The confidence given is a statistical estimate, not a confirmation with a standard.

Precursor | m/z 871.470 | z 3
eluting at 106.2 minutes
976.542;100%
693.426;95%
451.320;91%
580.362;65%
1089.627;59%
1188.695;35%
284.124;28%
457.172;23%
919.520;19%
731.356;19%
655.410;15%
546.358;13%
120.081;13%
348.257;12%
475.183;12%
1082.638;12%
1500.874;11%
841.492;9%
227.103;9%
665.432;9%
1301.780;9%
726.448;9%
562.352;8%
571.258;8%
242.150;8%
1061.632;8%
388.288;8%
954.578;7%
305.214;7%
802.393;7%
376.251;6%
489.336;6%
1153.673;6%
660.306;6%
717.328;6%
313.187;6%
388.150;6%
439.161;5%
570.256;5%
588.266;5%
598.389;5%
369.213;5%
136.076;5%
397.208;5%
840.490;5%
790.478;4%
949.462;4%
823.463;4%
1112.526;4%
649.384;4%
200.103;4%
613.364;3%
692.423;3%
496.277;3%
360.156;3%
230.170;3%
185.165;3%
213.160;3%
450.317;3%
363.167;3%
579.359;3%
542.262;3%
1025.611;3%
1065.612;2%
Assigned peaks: 976.542 b_7 | 693.426 b_4 | 451.320 y_1 | 580.362 y_2 | 1089.627 b_8 | 1188.695 b_9 | 284.124 internal PEG | 919.520 b_6 | 731.356 y_3 | 546.358 b_3 | 120.081 imm F | 348.257 a_1 | 1500.874 b_12 | 227.103 internal PE | 665.432 a_4 | 1301.780 b_10 | 562.352 y_2-H2O | 242.150 internal IQ | 1061.632 a_8 | 305.214 intact tag | 802.393 y_4 | 376.251 b_1 | 489.336 b_2 | 313.187 internal IQA | 136.076 imm Y | 397.208 internal PEGL | 790.478 b_5 | 949.462 y_5 | 1112.526 y_6 | 200.103 internal QA | 496.277 internal PEGLV | 185.165 internal LV-CO | 213.160 internal LV | 363.167 internal QAY
Suggested sequence: [+304.2071]-ALGFPEGLVIQAYFAC[+47.9847]EK[+304.2071]
Estimated probability: 90%
Modifications: a TMTpro tag on the N-terminus, trioxidation on C16 and a TMTpro tag on K18
Molecular formula: C108[13C]14H188N22[15N]4O34S
Explained intensity: 78%
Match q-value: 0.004
Protein: UV excision repair protein RAD23 homolog B (Rad23b, Q4KMA2)
Protein positions: 381-398
Species: Rattus norvegicus
Observed mass: 2611.388 Da
Residues whose order the peaks leave open: Q11-A12

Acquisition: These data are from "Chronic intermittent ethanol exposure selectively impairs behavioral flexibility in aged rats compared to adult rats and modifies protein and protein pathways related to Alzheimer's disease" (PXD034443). Material from Rattus norvegicus was analysed. Recorded for this sample: material: hippocampus; time: aged (70 weeks old at start); tmt mix: ethanol gavage and water gavage rats; fraction: 10. Proteins were proteolysed with trypsin. The mass spectrometer was Q Exactive HF.